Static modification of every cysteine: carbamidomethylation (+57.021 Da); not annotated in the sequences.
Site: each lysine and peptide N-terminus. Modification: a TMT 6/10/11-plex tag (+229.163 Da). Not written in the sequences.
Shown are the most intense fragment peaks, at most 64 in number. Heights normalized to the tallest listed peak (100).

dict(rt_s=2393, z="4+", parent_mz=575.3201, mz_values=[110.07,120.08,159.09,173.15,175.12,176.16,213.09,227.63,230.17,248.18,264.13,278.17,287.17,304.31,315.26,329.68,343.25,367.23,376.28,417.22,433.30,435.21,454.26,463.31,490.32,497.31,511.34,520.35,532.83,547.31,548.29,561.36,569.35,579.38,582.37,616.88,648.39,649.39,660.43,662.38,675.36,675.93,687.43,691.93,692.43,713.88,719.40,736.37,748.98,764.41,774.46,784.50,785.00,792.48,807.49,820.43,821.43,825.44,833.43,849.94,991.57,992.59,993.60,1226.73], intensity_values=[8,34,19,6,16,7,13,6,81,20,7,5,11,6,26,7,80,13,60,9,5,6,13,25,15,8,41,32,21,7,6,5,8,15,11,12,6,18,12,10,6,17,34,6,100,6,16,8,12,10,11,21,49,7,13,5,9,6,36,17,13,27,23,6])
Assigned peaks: 376.28 [y1 +K], 463.31 [y2 +S], 649.39 [y3 +W], 764.41 [y4 +D], 343.25 [b1 +L], 367.23 [b4^2 +RPH], 993.60 [b6 +FL], 497.31 [b6^2], 532.83 [b7^2 +A], 582.37 [b8^2 +V], 662.38 [b9^2 +C], 719.40 [b10^2 +N], 825.44 [b12^2 +PD], 579.38 [b3-NH3], 315.26 [a1], 110.07 [immonium H], 120.08 [immonium F], 159.09 [immonium W], 230.17 [tag ion]
Top candidate: LRPHFLAVCNPDWSK - 99%
PTMs: only the fixed ones
Monoisotopic mass: 2297.2509 Da
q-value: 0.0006
Stretches of unproven order: R2-H4, F5-L6

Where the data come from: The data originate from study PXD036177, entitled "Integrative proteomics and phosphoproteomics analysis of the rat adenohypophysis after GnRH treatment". Organism(s): Rattus norvegicus. Sample conditions: material: adenohypophysis; multiplexed conditions: negative control and GnRH (gonadorelin) treated. Enzymatic digestion was performed using trypsin. Acquisition details: instrument Q Exactive HF, fragmentation HCD.